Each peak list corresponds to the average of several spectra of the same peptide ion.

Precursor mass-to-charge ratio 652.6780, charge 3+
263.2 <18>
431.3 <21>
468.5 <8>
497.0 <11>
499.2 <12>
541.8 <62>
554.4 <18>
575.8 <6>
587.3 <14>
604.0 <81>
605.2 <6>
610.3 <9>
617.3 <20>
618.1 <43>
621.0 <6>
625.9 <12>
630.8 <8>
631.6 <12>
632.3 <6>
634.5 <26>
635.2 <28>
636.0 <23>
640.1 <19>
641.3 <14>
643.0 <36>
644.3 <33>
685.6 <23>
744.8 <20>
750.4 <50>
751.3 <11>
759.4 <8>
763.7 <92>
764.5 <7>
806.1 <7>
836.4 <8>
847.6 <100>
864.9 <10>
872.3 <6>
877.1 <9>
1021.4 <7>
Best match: C[Carbamidomethyl]VRPPIIVGDVYRPAPM[Oxidation]
Estimated probability: 99%
Alternatives: nothing close
Modifications: carbamidomethylation on C1 and oxidation on M17; Source protein: Probable 5-methyltetrahydropteroyltriglutamate--homocysteine methyltransferase (met26, Q9UT19); Position in protein: 527-543; Protein's organism: Schizosaccharomyces pombe; Stretches of unproven order: C1-P5, P16-M17
Interpreted peaks:
263.2	y2
431.3	y4
468.5	b8++
497.0	b9++
541.8	b14+++
554.4	b10++
587.3	y5
604.0	b11++
610.3	b5
617.3	y11++
685.6	b12++
750.4	y6
751.3	y6 isotope
763.7	b13++
836.4	b7
847.6	b15++
1021.4	y9

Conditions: Organism: Schizosaccharomyces pombe. Fragmented using CID. MS2 resolution: low (0.5 m/z tolerance).